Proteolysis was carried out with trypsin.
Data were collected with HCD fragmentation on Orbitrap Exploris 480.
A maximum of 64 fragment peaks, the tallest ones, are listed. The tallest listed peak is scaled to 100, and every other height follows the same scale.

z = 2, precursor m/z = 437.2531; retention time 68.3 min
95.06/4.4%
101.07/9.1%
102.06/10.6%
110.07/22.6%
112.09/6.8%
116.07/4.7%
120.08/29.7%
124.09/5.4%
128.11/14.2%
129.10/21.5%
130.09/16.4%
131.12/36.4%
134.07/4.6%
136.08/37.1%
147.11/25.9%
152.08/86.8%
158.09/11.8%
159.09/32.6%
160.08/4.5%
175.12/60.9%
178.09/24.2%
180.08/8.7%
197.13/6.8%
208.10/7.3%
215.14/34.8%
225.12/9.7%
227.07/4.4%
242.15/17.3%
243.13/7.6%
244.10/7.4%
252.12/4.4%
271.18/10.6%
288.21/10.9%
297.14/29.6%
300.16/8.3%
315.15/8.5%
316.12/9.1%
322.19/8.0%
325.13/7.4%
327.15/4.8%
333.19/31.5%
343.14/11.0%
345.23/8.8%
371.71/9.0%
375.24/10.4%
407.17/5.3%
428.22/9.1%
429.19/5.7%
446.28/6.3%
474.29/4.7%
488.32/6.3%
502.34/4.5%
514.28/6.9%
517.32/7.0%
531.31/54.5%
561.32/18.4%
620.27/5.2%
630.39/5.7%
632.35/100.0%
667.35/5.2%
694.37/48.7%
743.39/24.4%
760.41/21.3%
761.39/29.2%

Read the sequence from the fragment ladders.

The uncharged mass of the precursor at m/z 437.2531 (2+) is 872.492 Da.

y ions, from the C-terminus, starting at water plus a proton (19.018):
y1 175.12: +156.10 = R
y2 288.21: +113.09 = L/I
y3 474.29: +186.08 = W
y4 561.32: +87.03 = S
y5 632.35: +71.03 = A
y6 760.41: +128.06 = Q
Intact peptide (MH+) less the final y ion: 113.09 = L/I

The matched peptide reads LQASWLR and has a calculated mass of 872.487 Da. Telling L from I takes more than these masses.

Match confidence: very strong, 99%
Annotation: 101.07: imm Q, 112.09: imm R-NH3, 158.09: y1-NH3, 159.09: imm W, 175.12: y1, 225.12: b2-NH3, 242.15: b2, 271.18: y2-NH3, 288.21: y2, 371.71: y6-H2O(2+), 474.29: y3, 561.32: y4, 632.35: y5, 743.39: y6-NH3, 760.41: y6